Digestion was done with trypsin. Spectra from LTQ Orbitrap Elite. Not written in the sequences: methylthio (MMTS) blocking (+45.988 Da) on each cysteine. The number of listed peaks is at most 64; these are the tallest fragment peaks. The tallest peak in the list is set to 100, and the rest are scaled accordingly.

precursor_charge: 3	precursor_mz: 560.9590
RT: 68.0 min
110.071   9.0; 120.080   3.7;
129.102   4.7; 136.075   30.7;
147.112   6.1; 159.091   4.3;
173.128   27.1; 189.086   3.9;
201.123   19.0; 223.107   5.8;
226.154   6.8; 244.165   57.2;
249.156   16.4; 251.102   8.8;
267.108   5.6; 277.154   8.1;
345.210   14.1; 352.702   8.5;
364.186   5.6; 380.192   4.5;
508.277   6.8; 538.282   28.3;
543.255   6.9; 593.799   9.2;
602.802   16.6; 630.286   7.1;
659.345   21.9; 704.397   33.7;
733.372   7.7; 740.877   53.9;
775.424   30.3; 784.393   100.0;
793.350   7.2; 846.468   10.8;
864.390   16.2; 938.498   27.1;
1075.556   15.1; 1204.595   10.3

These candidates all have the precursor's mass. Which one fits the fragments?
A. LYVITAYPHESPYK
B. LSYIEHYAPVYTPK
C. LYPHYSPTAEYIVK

The answer is LSYIEHYAPVYTPK, option B.

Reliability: 0.99
Peak labels: y1 (147.112) | y2 (244.165) | y3 (345.210) | y4 (508.277) | y6 (704.397) | y6++ (352.702) | y8 (938.498) | y9 (1075.556) | y9++ (538.282) | y10 (1204.595) | y10++ (602.802) | y11++ (659.345) | y12++ (740.877) | y13++ (784.393) | b2 (201.123) | b3 (364.186) | y1-H2O (129.102) | y2-H2O (226.154) | y10-H2O++ (593.799) | a2 (173.128) | int SY-CO (223.107) | int SY (251.102) | int EH (267.108) | int YI (277.154) | int IEH (380.192) | int YIEH (543.255) | H immonium (110.071) | Y immonium (136.075)